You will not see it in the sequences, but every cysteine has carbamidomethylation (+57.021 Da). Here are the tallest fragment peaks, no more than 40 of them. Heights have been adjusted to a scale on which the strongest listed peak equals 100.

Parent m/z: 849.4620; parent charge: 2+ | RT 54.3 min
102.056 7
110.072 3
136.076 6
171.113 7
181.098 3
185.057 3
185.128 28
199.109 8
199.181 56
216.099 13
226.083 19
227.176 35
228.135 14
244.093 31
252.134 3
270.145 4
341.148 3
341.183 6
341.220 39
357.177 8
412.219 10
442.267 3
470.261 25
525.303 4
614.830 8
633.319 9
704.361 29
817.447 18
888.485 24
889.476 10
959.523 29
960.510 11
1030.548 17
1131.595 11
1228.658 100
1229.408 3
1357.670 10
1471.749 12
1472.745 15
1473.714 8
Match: IINEPTAAAIAYGLDR[+10.0083] (99%)
Modified residues: a heavy SILAC label on R16; Precursor error: +4.2 ppm; Bond coverage: 12 of 15; Observed mass: 1696.909 Da
Assigned peaks: imm(E) (102.056), imm(Y) (136.076), int(GL) (171.113), int(PT-H2O) (181.098), y1+ (185.128), int(PT) (199.109), a2+ (199.181), int(NE-CO) (216.099), int(NE-H2O) (226.083), b2+ (227.176), int(IN) (228.135), int(NE) (244.093), int(PTA-H2O) (252.134), int(PTA) (270.145), int(NEP) (341.148), int(PTAA) (341.183), b3+ (341.220), int(INE) (357.177), int(PTAAA) (412.219), a4+ (442.267), b4+ (470.261), int(PTAAAI) (525.303), y12++ (614.830), y5+ (633.319), y6+ (704.361), y7+ (817.447), y8+ (888.485), y9+ (959.523), y10+ (1030.548), y11+ (1131.595), b12+ (1228.658), y14+ (1471.749), y14+ M+1 (1472.745)

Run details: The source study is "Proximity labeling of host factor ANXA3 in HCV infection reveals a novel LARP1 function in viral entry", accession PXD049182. Sample conditions: organism: Homo sapiens; hepatitis C virus; strain: Huh7.5; material: cell lysate streptavidin pull-down; extract: biotinylated proteins, streptavidin enrichment, in-gel trypsin digest. Proteins were cut into peptides with trypsin. MS instrument: Q Exactive | fragmentation: HCD.